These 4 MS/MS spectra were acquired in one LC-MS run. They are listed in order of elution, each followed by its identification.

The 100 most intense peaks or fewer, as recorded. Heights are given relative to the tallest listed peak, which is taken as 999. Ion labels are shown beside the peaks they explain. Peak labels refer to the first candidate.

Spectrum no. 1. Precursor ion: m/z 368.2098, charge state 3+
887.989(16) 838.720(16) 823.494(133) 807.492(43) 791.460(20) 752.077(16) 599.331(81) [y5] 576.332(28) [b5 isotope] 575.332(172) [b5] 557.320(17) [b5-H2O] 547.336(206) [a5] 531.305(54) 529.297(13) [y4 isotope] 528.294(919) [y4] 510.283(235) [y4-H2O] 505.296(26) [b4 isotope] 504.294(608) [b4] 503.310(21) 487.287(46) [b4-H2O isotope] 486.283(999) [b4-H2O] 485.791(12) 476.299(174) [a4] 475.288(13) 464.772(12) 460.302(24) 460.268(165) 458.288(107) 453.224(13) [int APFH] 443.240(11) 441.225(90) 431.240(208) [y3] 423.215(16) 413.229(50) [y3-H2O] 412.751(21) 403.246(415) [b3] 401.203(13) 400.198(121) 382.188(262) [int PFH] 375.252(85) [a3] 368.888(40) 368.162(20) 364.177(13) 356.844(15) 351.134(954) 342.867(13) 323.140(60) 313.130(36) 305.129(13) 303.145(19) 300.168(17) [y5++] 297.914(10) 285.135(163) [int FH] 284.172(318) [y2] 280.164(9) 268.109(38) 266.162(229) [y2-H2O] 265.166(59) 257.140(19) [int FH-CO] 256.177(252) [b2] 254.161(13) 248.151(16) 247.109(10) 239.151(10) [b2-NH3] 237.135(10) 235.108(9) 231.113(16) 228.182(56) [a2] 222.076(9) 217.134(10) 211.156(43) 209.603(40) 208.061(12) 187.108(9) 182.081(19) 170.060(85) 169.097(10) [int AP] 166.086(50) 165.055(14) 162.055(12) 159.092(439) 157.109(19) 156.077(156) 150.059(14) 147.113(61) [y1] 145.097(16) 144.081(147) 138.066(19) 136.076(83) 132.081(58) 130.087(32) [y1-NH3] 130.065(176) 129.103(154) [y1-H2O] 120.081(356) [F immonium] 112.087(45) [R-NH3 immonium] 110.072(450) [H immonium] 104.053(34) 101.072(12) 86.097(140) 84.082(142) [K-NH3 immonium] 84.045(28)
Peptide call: RVFTAPFHK
Reliability: very strong
Modified residues: none; Chemical formula: C53H79N15O11; Share of listed intensity explained: 64%; Protein's organism: Homo sapiens

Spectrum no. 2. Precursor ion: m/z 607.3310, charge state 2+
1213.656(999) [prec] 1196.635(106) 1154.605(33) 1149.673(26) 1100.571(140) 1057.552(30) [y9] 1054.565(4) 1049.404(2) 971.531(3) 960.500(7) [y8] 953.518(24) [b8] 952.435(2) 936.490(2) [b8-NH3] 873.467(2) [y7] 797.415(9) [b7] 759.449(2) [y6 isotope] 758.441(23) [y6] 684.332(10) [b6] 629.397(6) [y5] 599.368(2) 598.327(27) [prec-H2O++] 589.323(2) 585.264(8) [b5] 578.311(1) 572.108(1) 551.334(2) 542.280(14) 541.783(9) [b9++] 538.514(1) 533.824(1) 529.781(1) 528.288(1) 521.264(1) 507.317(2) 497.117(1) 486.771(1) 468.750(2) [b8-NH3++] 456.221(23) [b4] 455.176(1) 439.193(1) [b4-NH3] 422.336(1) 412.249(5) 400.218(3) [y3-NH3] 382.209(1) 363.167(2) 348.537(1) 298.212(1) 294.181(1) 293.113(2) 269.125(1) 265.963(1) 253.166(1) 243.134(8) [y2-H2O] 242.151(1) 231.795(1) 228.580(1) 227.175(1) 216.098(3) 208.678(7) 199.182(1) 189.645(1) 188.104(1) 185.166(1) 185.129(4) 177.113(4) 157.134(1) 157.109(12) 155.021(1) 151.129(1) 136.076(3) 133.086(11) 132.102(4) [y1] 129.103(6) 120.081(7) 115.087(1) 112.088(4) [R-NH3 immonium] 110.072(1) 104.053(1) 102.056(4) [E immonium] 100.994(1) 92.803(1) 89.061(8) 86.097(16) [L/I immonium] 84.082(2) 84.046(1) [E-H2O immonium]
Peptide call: RPSDEVIREL
Reliability: strong
Modified residues: none; Chemical formula: C51H88N16O18; Share of listed intensity explained: 73%; Protein's organism: Homo sapiens

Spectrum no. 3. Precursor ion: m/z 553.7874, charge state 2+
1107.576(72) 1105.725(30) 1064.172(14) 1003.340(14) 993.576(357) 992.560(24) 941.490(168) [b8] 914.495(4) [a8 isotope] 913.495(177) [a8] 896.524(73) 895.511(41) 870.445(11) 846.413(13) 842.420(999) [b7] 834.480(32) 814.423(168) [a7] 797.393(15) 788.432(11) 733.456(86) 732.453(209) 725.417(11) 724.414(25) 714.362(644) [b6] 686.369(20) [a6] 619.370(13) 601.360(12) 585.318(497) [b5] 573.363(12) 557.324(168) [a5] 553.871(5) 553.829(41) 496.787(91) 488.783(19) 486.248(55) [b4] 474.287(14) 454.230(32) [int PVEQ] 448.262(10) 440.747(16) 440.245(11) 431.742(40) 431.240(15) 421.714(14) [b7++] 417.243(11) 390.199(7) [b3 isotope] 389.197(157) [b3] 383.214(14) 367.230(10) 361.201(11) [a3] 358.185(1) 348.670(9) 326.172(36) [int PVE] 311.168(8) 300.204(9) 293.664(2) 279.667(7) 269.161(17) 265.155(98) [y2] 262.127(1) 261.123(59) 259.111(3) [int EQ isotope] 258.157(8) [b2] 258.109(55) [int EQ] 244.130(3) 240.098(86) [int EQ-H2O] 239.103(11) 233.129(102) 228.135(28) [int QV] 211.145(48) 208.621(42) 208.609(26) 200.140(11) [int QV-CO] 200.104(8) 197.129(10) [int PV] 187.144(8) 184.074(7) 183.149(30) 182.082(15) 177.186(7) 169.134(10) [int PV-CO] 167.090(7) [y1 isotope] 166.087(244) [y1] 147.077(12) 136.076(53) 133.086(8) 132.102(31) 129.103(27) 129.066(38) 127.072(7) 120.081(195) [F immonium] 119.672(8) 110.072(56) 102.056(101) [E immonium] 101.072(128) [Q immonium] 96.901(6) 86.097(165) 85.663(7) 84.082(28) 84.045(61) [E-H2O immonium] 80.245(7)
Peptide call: RTMPVEQVF
Reliability: very strong
Modified residues: none; Chemical formula: C49H79N13O14S; Share of listed intensity explained: 65%; Protein's organism: Homo sapiens

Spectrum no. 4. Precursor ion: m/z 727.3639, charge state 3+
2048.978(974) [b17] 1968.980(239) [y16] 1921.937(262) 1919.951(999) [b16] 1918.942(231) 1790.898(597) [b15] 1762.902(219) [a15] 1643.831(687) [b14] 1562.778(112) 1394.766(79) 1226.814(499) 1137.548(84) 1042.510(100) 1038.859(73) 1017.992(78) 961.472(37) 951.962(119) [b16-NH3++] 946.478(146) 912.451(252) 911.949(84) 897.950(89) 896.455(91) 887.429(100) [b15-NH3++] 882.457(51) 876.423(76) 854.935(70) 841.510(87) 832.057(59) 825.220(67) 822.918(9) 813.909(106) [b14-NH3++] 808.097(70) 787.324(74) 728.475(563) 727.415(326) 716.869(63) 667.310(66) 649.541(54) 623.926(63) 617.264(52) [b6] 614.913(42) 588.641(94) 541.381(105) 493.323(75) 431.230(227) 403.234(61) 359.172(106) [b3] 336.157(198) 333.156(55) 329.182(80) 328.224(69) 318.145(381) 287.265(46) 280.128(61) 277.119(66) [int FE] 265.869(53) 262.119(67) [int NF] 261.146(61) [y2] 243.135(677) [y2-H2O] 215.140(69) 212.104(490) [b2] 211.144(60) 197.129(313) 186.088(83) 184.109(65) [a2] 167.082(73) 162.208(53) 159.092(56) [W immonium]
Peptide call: PNFSGNWKIIRSENFEEL
Reliability: strong
Modified residues: none; Chemical formula: C99H146N26O30; Share of listed intensity explained: 48%; Protein's organism: Homo sapiens

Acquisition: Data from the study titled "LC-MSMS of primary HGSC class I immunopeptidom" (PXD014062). Organism(s): Homo sapiens. Survey of the MHC class I immunopeptidome of primary high-grade serous ovarian cancer tumors to find tumor-specific antigens, including those from non-exonic and aberrantly expressed sequences. Each tumor was analysed separately, with some tumors injected twice; there are no treatment or control groups. Tumor homogenized in CHAPS lysis buffer; MHC class I peptides immunoprecipitated with W6/32 antibody beads, dried; nano-LC C18 56-min gradient on Q Exactive HF, data-dependent top-20 MS/MS. Experimental condition: material: ovarian tumor tissue; clinical group: high-grade serous ovarian carcinoma; extract: MHC class I immunoprecipitated peptides (W6/32). The workflow contained no protease digestion step. Analysis was carried out on Q Exactive HF.